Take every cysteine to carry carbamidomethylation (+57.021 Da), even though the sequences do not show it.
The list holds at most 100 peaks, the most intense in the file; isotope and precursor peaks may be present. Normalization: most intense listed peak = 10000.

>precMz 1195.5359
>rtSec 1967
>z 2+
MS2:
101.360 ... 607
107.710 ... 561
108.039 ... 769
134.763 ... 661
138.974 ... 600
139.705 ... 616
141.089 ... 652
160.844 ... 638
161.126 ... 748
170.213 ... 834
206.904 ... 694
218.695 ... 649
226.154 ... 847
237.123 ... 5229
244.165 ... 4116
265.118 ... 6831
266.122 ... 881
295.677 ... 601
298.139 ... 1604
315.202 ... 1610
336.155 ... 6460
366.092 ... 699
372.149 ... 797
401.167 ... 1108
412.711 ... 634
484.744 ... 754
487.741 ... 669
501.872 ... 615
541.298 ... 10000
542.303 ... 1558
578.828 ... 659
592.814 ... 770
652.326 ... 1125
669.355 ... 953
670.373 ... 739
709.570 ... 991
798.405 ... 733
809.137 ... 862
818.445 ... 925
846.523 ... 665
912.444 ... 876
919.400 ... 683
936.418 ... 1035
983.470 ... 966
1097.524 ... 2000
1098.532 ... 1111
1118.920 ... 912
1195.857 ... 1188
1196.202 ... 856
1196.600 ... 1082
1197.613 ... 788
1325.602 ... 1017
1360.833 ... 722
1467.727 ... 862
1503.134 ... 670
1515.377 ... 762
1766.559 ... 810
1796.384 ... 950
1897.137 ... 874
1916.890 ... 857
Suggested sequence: TYAVDDEEAAEVNANEQPEAPK
P(correct): 99%
Modifications: none; Formula: C100H152N26O42; Precursor mass error: +0.6 ppm; Explained intensity: 61%; Bonds covered: 10 of 21; Species: Homo sapiens; Stretches of unproven order: T1-Y2, V4-V12, P18-E19, P21-K22
Peak annotations: 226.154 -> y2-H2O, 237.123 -> a2, 244.165 -> y2, 265.118 -> b2, 266.122 -> b2 13C, 298.139 -> int PEA, 315.202 -> y3, 336.155 -> b3, 372.149 -> int NEQ, 401.167 -> int AVDD, 541.298 -> y5, 542.303 -> y5 13C, 652.326 -> y6-NH3, 669.355 -> y6, 798.405 -> y7, 912.444 -> y8, 983.470 -> y9, 1097.524 -> y10, 1098.532 -> y10 13C

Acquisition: This one is from Homo sapiens. Sample conditions: clinical group: histologically normal; time: adult; material: adrenal gland; extract: basic reversed-phase peptide fractionation; method: basic reversed-phase fractionation, LTQ Orbitrap Velos; fraction: 33. Spectra were acquired by HCD fragmentation.